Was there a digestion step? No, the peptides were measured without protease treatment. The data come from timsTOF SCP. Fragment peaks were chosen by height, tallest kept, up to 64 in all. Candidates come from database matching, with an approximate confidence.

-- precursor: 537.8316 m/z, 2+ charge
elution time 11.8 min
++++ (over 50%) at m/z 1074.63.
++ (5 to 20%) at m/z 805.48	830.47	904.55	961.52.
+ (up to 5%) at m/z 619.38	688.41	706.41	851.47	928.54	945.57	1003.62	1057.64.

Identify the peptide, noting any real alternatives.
{"AVVVSKSGSLK": 0.99}

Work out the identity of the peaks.
619.38 -> y6+ | 688.41 -> y7-H2O+ | 706.41 -> y7+ | 805.48 -> y8+ | 904.55 -> y9+ | 928.54 -> b10+ | 1003.62 -> y10+

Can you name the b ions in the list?
b10.